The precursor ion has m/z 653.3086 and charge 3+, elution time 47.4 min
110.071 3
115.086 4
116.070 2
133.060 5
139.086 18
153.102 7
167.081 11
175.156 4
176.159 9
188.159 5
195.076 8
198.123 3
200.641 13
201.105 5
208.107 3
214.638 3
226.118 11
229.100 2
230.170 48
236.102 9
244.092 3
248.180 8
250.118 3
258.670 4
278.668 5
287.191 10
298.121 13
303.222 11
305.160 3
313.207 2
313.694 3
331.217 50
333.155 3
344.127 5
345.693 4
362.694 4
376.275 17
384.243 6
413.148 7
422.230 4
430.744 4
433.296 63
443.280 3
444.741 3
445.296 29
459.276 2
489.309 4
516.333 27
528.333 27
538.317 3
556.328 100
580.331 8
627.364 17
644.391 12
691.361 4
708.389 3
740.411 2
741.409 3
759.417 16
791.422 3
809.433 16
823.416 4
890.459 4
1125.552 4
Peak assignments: 376.275 -> y1 | 433.296 -> y2 | 580.331 -> y3 | 708.389 -> y4 | 823.416 -> y5 | 331.217 -> b1 | 556.328 -> b3 | 740.411 -> b5 | 516.333 -> y3-CH4SO | 644.391 -> y4-CH4SO | 691.361 -> y4-NH3 | 759.417 -> y5-CH4SO | 890.459 -> y6-CH4SO | 538.317 -> b3-H2O | 809.433 -> b6-H3PO4 | 303.222 -> a1 | 528.333 -> a3 | 198.123 -> internal PQ-CO | 201.105 -> internal PM-CO | 226.118 -> internal PQ | 229.100 -> internal PM | 244.092 -> internal DQ | 344.127 -> internal PMD | 230.170 -> intact tag
Ranking: {"(+229.16)-TPQPSS(+79.97)PMDQM(+15.99)GK(+229.16)": "secure"}
Chemical formula: C73[13C]8H135N18[15N]2O29PS2 | Calculated mass: 1956.9092 Da | Precursor error: -2.7 ppm | Matched intensity: 63% | Cleavages seen: 8 of 12 | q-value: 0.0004 | From protein: AT-rich interactive domain-containing protein 1A (ARID1A, O14497) | Stretches of unproven order: P2-Q3, P4-S5, S6-M8

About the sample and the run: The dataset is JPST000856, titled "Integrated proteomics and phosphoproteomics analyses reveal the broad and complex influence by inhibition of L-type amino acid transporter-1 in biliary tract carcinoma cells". Source organism: Homo sapiens. Experimental condition: strain: KKU-213; material: biliary tract cancer cells; extract: IMAC phosphopeptide enrichment. Digest: trypsin. These spectra were measured on Q Exactive.